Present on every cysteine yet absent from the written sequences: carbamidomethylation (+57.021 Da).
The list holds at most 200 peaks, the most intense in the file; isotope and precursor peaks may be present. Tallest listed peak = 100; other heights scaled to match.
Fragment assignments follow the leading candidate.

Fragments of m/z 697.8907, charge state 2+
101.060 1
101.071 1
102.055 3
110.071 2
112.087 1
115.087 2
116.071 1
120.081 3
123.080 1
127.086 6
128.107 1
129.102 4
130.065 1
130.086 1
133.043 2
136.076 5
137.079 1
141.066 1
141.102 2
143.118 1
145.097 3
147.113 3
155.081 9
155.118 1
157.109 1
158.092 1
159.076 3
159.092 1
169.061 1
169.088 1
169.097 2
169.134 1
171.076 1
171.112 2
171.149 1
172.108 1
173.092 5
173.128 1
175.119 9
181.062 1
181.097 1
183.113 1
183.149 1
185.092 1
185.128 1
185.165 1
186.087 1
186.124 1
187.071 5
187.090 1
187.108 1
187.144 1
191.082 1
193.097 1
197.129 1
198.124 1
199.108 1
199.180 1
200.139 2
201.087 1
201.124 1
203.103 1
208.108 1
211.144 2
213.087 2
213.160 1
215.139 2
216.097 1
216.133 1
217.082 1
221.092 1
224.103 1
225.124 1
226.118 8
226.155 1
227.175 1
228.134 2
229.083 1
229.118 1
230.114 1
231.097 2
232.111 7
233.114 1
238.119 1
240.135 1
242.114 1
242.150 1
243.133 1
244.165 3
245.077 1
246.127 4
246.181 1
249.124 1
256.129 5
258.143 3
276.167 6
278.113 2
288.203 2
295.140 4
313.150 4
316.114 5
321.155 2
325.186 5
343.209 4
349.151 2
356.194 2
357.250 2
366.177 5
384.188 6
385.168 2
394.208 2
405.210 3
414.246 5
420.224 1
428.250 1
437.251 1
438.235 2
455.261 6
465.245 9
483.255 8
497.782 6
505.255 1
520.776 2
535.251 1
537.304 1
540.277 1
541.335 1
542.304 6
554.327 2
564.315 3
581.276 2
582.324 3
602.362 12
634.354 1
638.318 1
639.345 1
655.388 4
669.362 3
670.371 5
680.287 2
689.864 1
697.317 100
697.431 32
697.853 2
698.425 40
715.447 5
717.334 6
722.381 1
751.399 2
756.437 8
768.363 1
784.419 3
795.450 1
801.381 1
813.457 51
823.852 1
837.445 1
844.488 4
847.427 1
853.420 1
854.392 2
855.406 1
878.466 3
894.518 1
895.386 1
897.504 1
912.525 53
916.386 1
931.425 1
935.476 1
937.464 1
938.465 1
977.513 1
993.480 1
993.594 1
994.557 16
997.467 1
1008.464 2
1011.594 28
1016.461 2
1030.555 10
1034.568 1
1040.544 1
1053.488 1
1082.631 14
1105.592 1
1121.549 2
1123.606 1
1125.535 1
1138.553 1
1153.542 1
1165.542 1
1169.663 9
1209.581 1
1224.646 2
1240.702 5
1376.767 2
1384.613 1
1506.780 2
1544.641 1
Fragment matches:
  175.119 y(1)
  343.209 y(3)
  414.246 y(4)
  542.304 y(5)
  655.388 y(6)
  756.437 y(7)
  813.457 y(8)
  912.525 y(9)
  1011.594 y(10)
  1082.631 y(11)
  1169.663 y(12)
  1240.702 y(13)
  155.081 b(2)
  226.118 b(3)
  313.150 b(4)
  384.188 b(5)
  483.255 b(6)
  582.324 b(7)
  639.345 b(8)
  157.109 y(1)-18
  158.092 y(1)-17
  795.450 y(8)-18
  894.518 y(9)-18
  497.782 y(10)-17^2
  208.108 b(3)-18
  295.140 b(4)-18
  366.177 b(5)-18
  465.245 b(6)-18
  564.315 b(7)-18
  722.381 b(9)-18
  1034.568 b(12)-18
  127.086 a(2)
  198.124 a(3)
  356.194 a(5)
  455.261 a(6)
  554.327 a(7)
  141.066 internal AS-18
  141.102 internal PA-28
  143.118 internal AV-28
  159.076 internal AS
  169.097 internal PA
  171.112 internal AV
  187.144 internal TI-28
  197.129 internal TI-18
  215.139 internal TI
  230.114 internal ASA
  238.119 internal PAS-18
  240.135 internal APA
  242.150 internal IQ
  256.129 internal PAS
  258.143 internal SAV
  101.071 Imm-Q
  112.087 Imm-R-17
Match: GPASAVVGTIQAPAR (confident)
PTMs: none | Formula: C60H103N19O19 | Calculated monoisotopic mass: 1393.7678 Da | Intensity explained: 43% | Bonds covered: 12 of 14 | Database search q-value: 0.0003 | Order not fixed by the main ion series: G1-P2, P13-A14

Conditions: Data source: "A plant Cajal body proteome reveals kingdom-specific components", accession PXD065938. Species of origin: Nicotiana benthamiana. Digestion enzyme: trypsin. Note that fragments of known charge are reported as if singly charged.